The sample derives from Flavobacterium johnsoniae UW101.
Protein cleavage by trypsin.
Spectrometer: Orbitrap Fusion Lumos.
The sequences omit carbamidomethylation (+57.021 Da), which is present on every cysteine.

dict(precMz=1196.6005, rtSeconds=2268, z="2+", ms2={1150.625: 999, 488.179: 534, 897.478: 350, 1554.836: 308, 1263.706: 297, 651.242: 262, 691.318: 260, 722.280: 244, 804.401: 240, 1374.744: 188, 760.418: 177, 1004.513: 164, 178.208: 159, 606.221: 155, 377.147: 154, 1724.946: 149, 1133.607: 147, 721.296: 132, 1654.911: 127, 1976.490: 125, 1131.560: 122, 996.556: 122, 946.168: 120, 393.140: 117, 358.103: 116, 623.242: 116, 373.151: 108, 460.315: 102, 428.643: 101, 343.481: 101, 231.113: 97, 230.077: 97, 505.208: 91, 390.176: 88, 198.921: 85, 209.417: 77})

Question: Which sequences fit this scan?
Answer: QFNDYAVYQLPGVHNADITVK (very strong)

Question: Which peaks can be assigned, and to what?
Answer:
230.077 → internal ND
373.151 → b3-NH3
377.147 → internal FND
390.176 → b3
393.140 → internal NDY
460.315 → y4
488.179 → b4-NH3
505.208 → b4
651.242 → b5-NH3
721.296 → b6-H2O
722.280 → b6-NH3
760.418 → y7
897.478 → y8
996.556 → y9
1133.607 → y11-NH3
1150.625 → y11
1263.706 → y12
1374.744 → y13-NH3
1554.836 → y14
1724.946 → y16

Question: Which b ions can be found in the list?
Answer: b3 and b4.

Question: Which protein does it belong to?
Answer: YD repeat protein (Fjoh_0606, A5FMC0), residues 140 to 160.

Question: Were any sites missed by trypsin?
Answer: Count: 0.